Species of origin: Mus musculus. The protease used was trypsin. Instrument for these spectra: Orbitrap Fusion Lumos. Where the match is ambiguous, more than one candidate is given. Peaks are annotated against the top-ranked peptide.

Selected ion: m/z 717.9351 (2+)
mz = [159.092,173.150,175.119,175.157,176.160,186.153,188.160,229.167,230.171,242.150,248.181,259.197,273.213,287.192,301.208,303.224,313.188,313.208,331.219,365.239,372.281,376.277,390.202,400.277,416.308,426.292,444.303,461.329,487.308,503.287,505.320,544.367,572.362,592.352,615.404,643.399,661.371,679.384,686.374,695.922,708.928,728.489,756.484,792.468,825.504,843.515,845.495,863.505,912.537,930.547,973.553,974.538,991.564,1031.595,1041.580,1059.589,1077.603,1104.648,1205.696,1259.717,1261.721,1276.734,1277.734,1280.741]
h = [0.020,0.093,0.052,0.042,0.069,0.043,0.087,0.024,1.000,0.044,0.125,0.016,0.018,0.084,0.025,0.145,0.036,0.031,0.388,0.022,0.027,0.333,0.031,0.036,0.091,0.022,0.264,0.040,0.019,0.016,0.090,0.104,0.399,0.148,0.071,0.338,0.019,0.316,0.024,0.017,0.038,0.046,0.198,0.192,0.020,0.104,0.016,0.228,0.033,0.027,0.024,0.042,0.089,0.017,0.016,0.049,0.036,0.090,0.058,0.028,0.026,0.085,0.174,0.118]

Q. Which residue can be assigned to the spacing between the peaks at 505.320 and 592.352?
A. The distance between the peaks is 87.032, which fits the residue mass of serine (S), 87.032.

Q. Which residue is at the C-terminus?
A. Lysine, written K.

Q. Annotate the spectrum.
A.
230.171 → tag ion
242.150 → internal LQ
303.224 → a(1)+
313.188 → internal LQA
331.219 → b(1)+
376.277 → y(1)+
416.308 → a(2)+
426.292 → b(2)-H2O+
444.303 → b(2)+
487.308 → y(2)-H2O+
505.320 → y(2)+
544.367 → a(3)+
572.362 → b(3)+
592.352 → y(3)+
615.404 → a(4)+
643.399 → b(4)+
661.371 → y(4)-H2O+
679.384 → y(4)+
708.928 → prec-H2O++
728.489 → a(5)+
756.484 → b(5)+
792.468 → y(5)+
825.504 → b(6)-H2O+
843.515 → b(6)+
845.495 → y(6)-H2O+
863.505 → y(6)+
912.537 → b(7)-H2O+
930.547 → b(7)+
973.553 → y(7)-H2O+
974.538 → y(7)-NH3+
991.564 → y(7)+
1031.595 → a(8)+
1041.580 → b(8)-H2O+
1059.589 → b(8)+
1104.648 → y(8)+

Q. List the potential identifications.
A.
1. (+229.16)-TLQALSSEK(+229.16) (99%)

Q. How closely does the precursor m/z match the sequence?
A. The calculated value is m/z 717.9320, and the resulting error is +4.3 ppm.

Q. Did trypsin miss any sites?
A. No missed cleavages.